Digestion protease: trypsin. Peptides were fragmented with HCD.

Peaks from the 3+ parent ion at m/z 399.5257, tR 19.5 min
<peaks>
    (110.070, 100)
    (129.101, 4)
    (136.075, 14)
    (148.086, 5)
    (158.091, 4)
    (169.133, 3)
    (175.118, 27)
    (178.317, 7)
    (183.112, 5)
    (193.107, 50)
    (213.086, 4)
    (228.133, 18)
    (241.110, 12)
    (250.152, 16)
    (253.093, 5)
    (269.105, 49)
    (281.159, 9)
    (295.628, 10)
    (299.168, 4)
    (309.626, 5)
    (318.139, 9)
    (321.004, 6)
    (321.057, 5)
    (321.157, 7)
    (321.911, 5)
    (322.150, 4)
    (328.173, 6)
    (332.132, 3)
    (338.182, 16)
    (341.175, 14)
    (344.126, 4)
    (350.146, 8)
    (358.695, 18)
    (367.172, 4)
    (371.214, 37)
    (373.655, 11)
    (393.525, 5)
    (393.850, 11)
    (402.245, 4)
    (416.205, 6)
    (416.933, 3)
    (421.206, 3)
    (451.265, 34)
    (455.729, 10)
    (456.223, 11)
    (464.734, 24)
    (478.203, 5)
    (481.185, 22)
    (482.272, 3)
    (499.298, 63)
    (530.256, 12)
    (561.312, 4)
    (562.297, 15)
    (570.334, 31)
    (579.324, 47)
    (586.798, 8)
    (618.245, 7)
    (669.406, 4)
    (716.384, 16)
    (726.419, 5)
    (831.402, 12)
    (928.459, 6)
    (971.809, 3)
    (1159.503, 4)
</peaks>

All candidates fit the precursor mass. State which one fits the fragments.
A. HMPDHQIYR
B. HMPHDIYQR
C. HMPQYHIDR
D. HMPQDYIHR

The answer is HMPDHQIYR, option A. Matched ions (b and y): 16 for A, 10 for B, 7 for C and 7 for D.

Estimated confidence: 0.99
Interpreted peaks: y1 +R (175.12), y2 +Y (338.18), y3 +I (451.27), y4 +Q (579.32), y5 +H (716.38), y5++ (358.70), y6 +D (831.40), y6++ (416.21), y7 +P (928.46), y7++ (464.73), y8++ +M (530.26), b2 +HM (269.11), b4 +PD (481.19), b5 +H (618.25), b5++ (309.63), b6++ +Q (373.66), y1-NH3 (158.09), y2-NH3 (321.16), y4-H2O (561.31), y4-NH3 (562.30), y7-H2O++ (455.73), y7-NH3++ (456.22), a2 (241.11), precursor-H2O+++ (393.53), precursor-NH3+++ (393.85), internal PD (213.09), internal DH (253.09), internal MPD (344.13), internal PDH (350.15), internal PDHQ (478.20), Imm-H (110.07), Imm-Y (136.08)